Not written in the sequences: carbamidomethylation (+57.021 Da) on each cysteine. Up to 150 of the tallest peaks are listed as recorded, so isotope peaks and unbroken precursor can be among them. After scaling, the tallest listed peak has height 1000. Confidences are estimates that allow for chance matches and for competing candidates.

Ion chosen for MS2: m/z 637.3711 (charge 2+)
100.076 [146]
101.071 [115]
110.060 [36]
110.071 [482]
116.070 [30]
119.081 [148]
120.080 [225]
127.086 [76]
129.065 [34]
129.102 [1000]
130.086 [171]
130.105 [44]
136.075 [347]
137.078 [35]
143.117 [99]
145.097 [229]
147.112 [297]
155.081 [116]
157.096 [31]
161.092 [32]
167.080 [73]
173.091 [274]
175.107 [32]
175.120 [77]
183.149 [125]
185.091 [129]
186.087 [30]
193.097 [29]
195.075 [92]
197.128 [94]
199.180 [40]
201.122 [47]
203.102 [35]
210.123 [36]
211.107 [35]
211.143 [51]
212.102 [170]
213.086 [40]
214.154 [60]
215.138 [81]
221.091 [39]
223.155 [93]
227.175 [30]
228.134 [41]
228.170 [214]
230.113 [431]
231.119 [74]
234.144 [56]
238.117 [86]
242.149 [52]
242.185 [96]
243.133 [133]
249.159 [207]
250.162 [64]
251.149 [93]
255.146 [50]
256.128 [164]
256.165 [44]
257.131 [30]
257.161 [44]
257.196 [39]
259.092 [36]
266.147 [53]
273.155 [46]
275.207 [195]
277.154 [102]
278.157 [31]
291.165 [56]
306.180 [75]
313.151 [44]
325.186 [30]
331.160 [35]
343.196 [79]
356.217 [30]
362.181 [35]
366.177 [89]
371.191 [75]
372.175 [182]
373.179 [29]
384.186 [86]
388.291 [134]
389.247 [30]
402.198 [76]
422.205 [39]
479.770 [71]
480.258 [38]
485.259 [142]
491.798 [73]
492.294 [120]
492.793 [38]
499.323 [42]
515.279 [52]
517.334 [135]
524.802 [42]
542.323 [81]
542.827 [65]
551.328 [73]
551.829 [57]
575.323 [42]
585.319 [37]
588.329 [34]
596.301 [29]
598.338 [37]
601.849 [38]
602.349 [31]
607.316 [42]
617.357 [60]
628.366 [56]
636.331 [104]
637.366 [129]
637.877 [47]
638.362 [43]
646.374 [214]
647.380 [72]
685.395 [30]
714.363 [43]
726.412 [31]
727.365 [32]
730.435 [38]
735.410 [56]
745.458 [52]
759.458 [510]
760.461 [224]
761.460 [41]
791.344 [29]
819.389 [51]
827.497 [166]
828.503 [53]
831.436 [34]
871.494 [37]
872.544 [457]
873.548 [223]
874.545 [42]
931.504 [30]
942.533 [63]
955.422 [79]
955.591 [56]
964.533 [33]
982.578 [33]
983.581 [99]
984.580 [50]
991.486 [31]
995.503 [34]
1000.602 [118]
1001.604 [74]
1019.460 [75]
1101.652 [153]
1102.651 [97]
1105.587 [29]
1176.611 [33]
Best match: ATTQILEELKK, probability 99%
Elemental formula: C56H100N14O19 | Precursor error: -1.0 ppm | Intensity explained: 49% | Cleavages seen: 10 of 10 | Protein: Centromere protein F (CENPF, P49454) | Organism: Homo sapiens | Precursor neutral mass: 1272.728 Da | Order taken from the database: none
Marked peaks: Imm-Q 101.071 | y1-H2O 129.102 | y1-NH3 130.086 | y1-H2O iso1 130.105 | a2 145.097 | y1 147.112 | b2-H2O 155.081 | b2 173.091 | b3-H2O 256.128 | b3-H2O iso1 257.131 | y2-H2O 257.196 | y2 275.207 | internal-TTQ-H2O 313.151 | internal-TQI-H2O 325.186 | internal-TTQ 331.160 | internal-TQI 343.196 | internal-ILE 356.217 | internal-LEE 372.175 | internal-LEE iso1 373.179 | b4-H2O 384.186 | y3 388.291 | b4 402.198 | internal-ILEE 485.259 | y8-H2O^2 491.798 | y8-NH3^2 492.294 | y8-NH3^2 iso1 492.793 | y4-H2O 499.323 | b5 515.279 | y4 517.334 | y9-H2O^2 542.323 | y9-H2O^2 iso1 542.827 | y9^2 551.328 | y9^2 iso1 551.829 | y10^2 601.849 | y10^2 iso1 602.349 | b6 628.366 | parent^2 637.366 | y5 646.374 | y5 iso1 647.380 | y6 759.458 | y6 iso1 760.461 | y6 iso2 761.460 | y7 872.544 | y7 iso1 873.548 | y7 iso2 874.545 | y8-NH3 983.581 | y8-NH3 iso1 984.580 | y8 1000.602 | y8 iso1 1001.604 | y9 1101.652 | y9 iso1 1102.651

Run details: Derived from Homo sapiens. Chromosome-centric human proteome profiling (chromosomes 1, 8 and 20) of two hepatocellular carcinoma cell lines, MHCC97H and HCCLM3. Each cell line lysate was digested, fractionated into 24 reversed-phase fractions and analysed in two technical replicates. Experimental condition: run type: fraction series; strain: HCCLM3; material: cells; health: hepatocellular carcinoma; method: Q Exactive, data-dependent LC-MS/MS. Tandem mass spectra were obtained by HCD.